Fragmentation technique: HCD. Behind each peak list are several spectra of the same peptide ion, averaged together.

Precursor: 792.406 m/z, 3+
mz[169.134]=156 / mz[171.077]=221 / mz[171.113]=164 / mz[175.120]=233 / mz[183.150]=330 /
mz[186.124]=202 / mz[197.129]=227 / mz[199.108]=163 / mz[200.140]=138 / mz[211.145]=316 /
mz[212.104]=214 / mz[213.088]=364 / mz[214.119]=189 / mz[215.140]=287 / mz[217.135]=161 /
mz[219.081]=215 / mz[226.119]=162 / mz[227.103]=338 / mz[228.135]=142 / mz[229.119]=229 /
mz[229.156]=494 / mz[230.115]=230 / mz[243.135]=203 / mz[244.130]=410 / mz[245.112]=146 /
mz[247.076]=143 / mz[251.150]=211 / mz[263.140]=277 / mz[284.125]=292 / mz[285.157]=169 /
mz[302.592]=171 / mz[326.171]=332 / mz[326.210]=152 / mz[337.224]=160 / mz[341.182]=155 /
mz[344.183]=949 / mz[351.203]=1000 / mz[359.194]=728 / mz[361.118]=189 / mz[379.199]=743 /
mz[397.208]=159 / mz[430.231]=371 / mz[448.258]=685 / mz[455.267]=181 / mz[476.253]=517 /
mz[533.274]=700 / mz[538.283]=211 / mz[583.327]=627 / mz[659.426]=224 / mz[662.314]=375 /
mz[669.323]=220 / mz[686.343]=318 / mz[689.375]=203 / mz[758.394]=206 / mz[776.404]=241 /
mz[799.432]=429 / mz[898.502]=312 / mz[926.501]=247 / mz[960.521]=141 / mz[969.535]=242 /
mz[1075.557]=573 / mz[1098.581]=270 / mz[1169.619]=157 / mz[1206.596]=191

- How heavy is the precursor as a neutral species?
  2374.196 Da, where the mass equals 3 times (m/z − 1.00728).

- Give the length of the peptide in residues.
  The peptide is 23 residues long.

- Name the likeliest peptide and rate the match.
  SRGFGALSLADMAEAVLQQAPDK
Chance of being right: 99%
Could also be: none close

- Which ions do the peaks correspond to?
  y2-H2O at 244.130; y2-NH3 at 245.112; internal APD at 284.125; y3-H2O at 341.182; y3 at 359.194; y4 at 430.231; b11++ at 538.283; y6-NH3 at 669.323; y6 at 686.343; b7 at 689.375; b8-H2O at 758.394; b8 at 776.404; y7 at 799.432; y8 at 898.502; b10 at 960.521; y9 at 969.535; b11 at 1075.557; y10 at 1098.581; y11 at 1169.619; b12 at 1206.596

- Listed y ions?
  y3, y4, y6, y7, y8, y9, y10 and y11.

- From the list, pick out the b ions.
  b7, b8, b10, b11 and b12.

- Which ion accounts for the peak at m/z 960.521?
  m/z: 960.521 | Ion: b10 | Description: the first 10 residues (SRGFGALSLA), charge 1+

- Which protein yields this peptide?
  Pimeloyl-[acyl-carrier protein] methyl ester esterase (bioH, P13001), residues 53 to 75.